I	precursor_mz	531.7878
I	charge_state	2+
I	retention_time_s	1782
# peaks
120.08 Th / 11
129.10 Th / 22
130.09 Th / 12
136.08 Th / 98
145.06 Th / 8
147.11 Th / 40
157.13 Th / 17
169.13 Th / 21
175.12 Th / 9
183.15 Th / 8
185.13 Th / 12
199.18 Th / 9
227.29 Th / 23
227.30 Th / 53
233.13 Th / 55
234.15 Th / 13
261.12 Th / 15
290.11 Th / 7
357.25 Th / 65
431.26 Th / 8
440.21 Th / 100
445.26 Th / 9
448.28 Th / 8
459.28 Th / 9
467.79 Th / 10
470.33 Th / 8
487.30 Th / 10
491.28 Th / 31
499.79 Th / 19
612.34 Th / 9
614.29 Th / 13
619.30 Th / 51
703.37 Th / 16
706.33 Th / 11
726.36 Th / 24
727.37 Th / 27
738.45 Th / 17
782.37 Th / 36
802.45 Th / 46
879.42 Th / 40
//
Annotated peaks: 129.10 [y1-H2O], 130.09 [y1-NH3], 147.11 [y1], 233.13 [a2], 261.12 [b2], 357.25 [y3], 470.33 [y4], 499.79 [prec-CH4SO^2], 706.33 [b6], 738.45 [y7-CH4SO], 802.45 [y7]
Candidate: M(+15.99)LGM(+15.99)QIPIK, 99%
Theoretical neutral mass: 1061.5613 Da
Share of listed intensity explained: 31%
Bond coverage: 4 of 8
From protein: Hephaestin (HEPH, Q9BQS7)
Residues: 1095-1103
Species: Homo sapiens
Measured neutral mass: 1061.561 Da
Order taken from the database: M1-L2, G3-Q5, P7-I8

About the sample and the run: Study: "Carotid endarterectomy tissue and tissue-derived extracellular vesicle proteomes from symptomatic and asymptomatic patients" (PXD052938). Material from Homo sapiens was analysed. Enzyme: trypsin. Fragmentation: HCD; instrument: Orbitrap Exploris 480.